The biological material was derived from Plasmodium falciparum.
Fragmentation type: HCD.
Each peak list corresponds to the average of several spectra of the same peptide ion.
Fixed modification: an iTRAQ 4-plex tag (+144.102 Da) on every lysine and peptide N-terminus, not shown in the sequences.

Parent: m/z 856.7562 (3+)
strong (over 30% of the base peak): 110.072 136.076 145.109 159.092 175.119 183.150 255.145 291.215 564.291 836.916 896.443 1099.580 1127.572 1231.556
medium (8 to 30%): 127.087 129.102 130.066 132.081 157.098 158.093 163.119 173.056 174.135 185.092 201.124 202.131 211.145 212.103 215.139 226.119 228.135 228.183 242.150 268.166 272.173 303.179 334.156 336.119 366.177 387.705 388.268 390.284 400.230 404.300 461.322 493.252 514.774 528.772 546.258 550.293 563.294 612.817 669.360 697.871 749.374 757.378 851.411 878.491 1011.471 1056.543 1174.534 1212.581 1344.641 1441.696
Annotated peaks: 175.119 y1, 272.173 y2, 400.230 y3, 563.294 y4, 749.374 y5, 896.443 y6, 1011.471 y7, 1174.534 y8, 1231.556 y9, 1344.641 y10, 1441.696 y11, 202.131 b1, 303.179 b2, 387.705 b5²⁺, 493.252 b8²⁺, 1056.543 b9, 528.772 b9²⁺, 1127.572 b10, 564.291 b10²⁺, 612.817 b11²⁺, 669.360 b12²⁺, 697.871 b13²⁺, 836.916 b15²⁺, 158.093 y1-NH3, 255.145 y2-NH3, 757.378 b5-NH3, 174.135 a1, 1099.580 a10, 183.150 internal PL-CO, 211.145 internal PL, 212.103 internal PGG, 226.119 internal QP, 268.166 internal PLG, 334.156 internal FW, 336.119 internal GYD, 546.258 internal PLGYD, 136.076 Y immonium, 159.092 W immonium, 145.109 cleaved tag
Candidate sequences:
1) GTWERPGGAAPLGYDFWYQPR (confidence 0.99)
Formula: C118[13C]3H166N31[15N]O31
Monoisotopic mass: 2567.2468 Da
Explained intensity: 66%
Bond coverage: 16 of 20